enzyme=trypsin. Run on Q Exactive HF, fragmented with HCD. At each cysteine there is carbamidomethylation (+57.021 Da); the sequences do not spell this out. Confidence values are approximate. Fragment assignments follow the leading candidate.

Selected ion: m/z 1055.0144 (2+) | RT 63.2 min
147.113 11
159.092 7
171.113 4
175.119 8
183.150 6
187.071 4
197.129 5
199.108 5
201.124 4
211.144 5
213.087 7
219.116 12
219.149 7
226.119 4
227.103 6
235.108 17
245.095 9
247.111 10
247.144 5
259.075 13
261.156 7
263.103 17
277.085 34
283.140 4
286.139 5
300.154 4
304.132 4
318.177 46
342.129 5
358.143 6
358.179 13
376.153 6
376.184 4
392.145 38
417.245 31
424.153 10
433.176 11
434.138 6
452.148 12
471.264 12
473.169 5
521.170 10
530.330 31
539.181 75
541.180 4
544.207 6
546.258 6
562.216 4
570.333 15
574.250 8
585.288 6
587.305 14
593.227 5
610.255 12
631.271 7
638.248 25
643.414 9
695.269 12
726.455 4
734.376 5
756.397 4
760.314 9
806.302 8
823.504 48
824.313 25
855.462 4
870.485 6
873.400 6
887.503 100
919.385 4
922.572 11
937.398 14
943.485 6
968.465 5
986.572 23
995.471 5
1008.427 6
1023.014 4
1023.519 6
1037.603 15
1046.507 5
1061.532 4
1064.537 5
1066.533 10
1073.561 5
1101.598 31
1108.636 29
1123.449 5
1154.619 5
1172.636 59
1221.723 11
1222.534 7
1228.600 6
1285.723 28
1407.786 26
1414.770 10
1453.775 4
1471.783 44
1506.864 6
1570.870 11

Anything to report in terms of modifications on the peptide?
Yes. Reportable: oxidation on M4 and oxidation on M13.

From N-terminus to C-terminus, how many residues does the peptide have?
The peptide is 19 residues long.

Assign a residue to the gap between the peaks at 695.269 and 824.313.
The interval measures 129.044 and matches glutamate (E), residue mass 129.043.

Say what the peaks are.
y8 at 887.503; b4 at 539.181; y11 at 1172.636; y8-CH4SO at 823.504; y3 at 318.177; y14 at 1471.783; b3 at 392.145; int EM[Oxidation] at 277.085; y5 at 530.330; y10 at 1101.598; y4 at 417.245; y11-CH4SO at 1108.636; y12 at 1285.723; y14-CH4SO at 1407.786; b7 at 824.313; b5 at 638.248; y9 at 986.572; b2 at 263.103; a2 at 235.108; y10-CH4SO at 1037.603; int PM[Oxidation]ILV at 570.333; b8 at 937.398; int PM[Oxidation]I at 358.179; int EM[Oxidation]-H2O at 259.075; a5 at 610.255; int M[Oxidation]V-CO at 219.116; int PM[Oxidation]IL at 471.264; b6 at 695.269; y12-CH4SO at 1221.723; y9-CH4SO at 922.572; int EM[Oxidation]VG at 433.176; y1 at 147.113; b4-H2O at 521.170; y13 at 1414.770; int FEM[Oxidation] at 424.153; int M[Oxidation]V at 247.111; y6 at 643.414; b7-CH4SO at 760.314; b2-H2O at 245.095; b7-H2O at 806.302; b5-CH4SO at 574.250; b11 at 1222.534; y2 at 261.156; b6-CH4SO at 631.271; int EM[Oxidation]V-H2O at 358.143; int EM[Oxidation]V at 376.153; b8-CH4SO at 873.400; b9 at 1008.427; precursor-CH4SO++ isotope at 1023.519; int VGE at 286.139; y11-H2O at 1154.619; int VP at 197.129; precursor-NH3++ at 1046.507; y7-CH4SO at 726.455; int GE at 187.071; y14-H2O at 1453.775; int GEI at 300.154; b8-H2O at 919.385; int M[Oxidation]VG at 304.132; precursor-CH4SO++ at 1023.014

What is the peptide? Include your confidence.
DFEM[Oxidation]VGEIADVPM[Oxidation]ILVGNK
Assignment confidence: 99%

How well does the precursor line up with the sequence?
Theoretical m/z 1055.0158; mass error -1.3 ppm.

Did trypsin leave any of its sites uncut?
The peptide contains none.